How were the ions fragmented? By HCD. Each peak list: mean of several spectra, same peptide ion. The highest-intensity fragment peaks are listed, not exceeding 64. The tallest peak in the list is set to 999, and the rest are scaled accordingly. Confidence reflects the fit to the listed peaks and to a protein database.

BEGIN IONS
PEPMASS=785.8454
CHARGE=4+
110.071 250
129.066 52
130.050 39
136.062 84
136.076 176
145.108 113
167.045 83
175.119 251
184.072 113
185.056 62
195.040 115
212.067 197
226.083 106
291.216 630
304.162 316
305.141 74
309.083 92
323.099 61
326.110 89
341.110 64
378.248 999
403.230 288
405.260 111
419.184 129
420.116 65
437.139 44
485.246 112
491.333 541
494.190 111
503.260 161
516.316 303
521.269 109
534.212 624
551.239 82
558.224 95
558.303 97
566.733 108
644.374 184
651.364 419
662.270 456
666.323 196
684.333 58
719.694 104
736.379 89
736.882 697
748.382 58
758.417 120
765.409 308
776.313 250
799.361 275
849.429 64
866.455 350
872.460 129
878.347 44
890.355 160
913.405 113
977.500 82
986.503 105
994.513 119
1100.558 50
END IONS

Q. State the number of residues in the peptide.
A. The peptide has 24 residues.

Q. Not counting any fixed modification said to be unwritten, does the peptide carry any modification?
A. Affirmative: an iTRAQ 4-plex tag on the N-terminus, carbamidomethylation on C1, carbamidomethylation on C21 and an iTRAQ 4-plex tag on K24.

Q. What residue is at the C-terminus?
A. K, lysine.

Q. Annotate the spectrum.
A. y2 at 378.248 | y1 at 291.216 | b3 at 534.212 | y3 at 491.333 | b4 at 662.270 | y4 at 651.364 | y6 at 866.455 | y5 at 765.409 | b5 at 776.313 | b6 at 890.355 | b2 at 419.184 | y7 at 994.513 | intact tag at 145.108 | b1 at 305.141 | y6-NH3 at 849.429 | y5-NH3 at 748.382

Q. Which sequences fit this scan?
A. {"(itraq4)-C(cam)NDQNNNQNSNDNLNNEQTNC(cam)LSK(itraq4)": "99%"}

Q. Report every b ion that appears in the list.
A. b1, b2, b3, b4, b5 and b6.

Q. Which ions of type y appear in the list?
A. y1, y2, y3, y4, y5, y6 and y7.

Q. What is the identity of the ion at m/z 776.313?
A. Ion: b5. m/z: 776.313. Corresponds to the first 5 residues (CNDQN), charge 1+.